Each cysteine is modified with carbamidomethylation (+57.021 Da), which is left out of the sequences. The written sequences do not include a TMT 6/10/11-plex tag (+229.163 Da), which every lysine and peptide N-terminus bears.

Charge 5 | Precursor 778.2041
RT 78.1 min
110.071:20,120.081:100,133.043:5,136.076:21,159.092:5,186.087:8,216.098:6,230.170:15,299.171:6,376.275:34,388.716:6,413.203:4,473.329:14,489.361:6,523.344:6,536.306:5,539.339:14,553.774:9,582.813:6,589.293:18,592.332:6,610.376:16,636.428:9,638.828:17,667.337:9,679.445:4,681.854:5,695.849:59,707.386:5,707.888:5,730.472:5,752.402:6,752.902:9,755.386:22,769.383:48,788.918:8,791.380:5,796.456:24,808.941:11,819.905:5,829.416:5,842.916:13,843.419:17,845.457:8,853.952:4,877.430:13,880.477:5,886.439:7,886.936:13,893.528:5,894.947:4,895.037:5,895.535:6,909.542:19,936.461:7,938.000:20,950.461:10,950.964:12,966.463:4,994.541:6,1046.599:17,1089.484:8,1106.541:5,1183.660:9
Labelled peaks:
- imm(H), 110.071
- imm(F), 120.081
- imm(Y), 136.076
- imm(W), 159.092
- internal GQ, 186.087
- internal SQ, 216.098
- tag ion, 230.170
- internal QIG, 299.171
- y1, 376.275
- b4^2, 388.716
- y2, 539.339
- b7^2, 553.774
- b8^2, 589.293
- y7^2, 592.332
- y3, 610.376
- b9^2, 638.828
- b10^2, 667.337
- b11^2, 695.849
- y9^2, 707.386
- y9^2+i, 707.888
- b12^2, 769.383
- y10^2, 788.918
- y4, 796.456
- b13^2, 842.916
- b13^2+i, 843.419
- y11^2, 845.457
- b14-18^2, 877.430
- b14^2, 886.439
- b14^2+i, 886.936
- y5, 909.542
- y13^2, 938.000
- b15^2, 950.461
- b15^2+i, 950.964
- y14^2, 994.541
- y6, 1046.599
- b7, 1106.541
- y7, 1183.660
Best hit: FRQDSNEAVGGFFSQIGQLYMVHHLWAYK
Match confidence: confident
Calculated monoisotopic mass: 3885.9819 Da
Explained intensity: 78%
Bonds covered: 21 of 28
Protein: Glioblastoma amplified sequence (Nipsnap2, Q7TMG8)
Protein positions: 207-235
Species: Mus musculus
Order taken from the database: F1-D4, S5-E7, G17-Q18, M21-V22

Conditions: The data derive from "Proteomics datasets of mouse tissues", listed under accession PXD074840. Organism(s): Mus musculus. Conditions of this sample: strain: C57BL/6N; sex: male and female mixed in TMT set. The proteins underwent trypsin digestion. Mass spectrometer: Orbitrap Exploris 240. Fragmentation method: HCD.